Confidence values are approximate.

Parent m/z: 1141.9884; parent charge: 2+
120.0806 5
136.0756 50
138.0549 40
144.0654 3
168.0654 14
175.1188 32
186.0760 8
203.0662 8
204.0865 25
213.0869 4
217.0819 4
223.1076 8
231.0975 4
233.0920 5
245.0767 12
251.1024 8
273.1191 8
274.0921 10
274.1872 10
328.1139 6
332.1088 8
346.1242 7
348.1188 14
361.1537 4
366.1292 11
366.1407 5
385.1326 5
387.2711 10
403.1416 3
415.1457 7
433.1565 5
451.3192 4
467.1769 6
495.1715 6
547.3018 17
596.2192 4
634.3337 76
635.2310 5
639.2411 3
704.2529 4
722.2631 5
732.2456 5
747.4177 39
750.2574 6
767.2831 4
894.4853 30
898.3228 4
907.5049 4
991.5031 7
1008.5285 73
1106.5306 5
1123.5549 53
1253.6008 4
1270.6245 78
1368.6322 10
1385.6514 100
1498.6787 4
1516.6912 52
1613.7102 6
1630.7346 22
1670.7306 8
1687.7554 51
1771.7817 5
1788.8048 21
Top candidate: YSDETGNMDFDNFISC(cam)LVR (99%)
PTMs: carbamidomethylation on C16
Formula: C97H143N25O35S2
Precursor mass error: +0.1 ppm
Share of listed intensity explained: 86%
Observed mass: 2281.962 Da
Stretches of unproven order: Y1-S2
Peak assignments:
- y1, 175.1188
- y2, 274.1872
- y3, 387.2711
- y4, 547.3018
- y5, 634.3337
- y6, 747.4177
- y7, 894.4853
- y8, 1008.5285
- y9, 1123.5549
- y10, 1270.6245
- y11, 1385.6514
- y12, 1516.6912
- y13, 1630.7346
- y14, 1687.7554
- y15, 1788.8048
- b2, 251.1024
- b3, 366.1292
- b4, 495.1715
- b5, 596.2192
- b7, 767.2831
- b8, 898.3228
- y8-NH3, 991.5031
- y9-NH3, 1106.5306
- y10-NH3, 1253.6008
- y11-NH3, 1368.6322
- y12-H2O, 1498.6787
- y13-NH3, 1613.7102
- y14-NH3, 1670.7306
- y15-NH3, 1771.7817
- b2-H2O, 233.0920
- b3-H2O, 348.1188
- b6-H2O, 635.2310
- b7-NH3, 750.2574
- a2, 223.1076
- a4, 467.1769
- int SD, 203.0662
- int ET-H2O, 213.0869
- int DE-CO, 217.0819
- int ET, 231.0975
- int DE, 245.0767
- int TGN, 273.1191
- int DET-H2O, 328.1139
- int SDE, 332.1088
- int DET, 346.1242
- int ISC(cam), 361.1537
- int SDET, 433.1565
- immonium F, 120.0806
- immonium Y, 136.0756

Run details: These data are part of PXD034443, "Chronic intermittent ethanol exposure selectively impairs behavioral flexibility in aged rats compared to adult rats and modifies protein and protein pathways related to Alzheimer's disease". The sample was obtained from Rattus norvegicus. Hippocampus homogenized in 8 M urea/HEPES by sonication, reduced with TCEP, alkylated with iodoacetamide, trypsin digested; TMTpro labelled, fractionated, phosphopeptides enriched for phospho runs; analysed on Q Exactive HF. Conditions of this sample: material: hippocampus; time: young adult (8 weeks old at start); tmt mix: ethanol gavage and water gavage rats; fraction: 18. Peptides were produced with trypsin as the protease. The mass spectrometer was Q Exactive HF.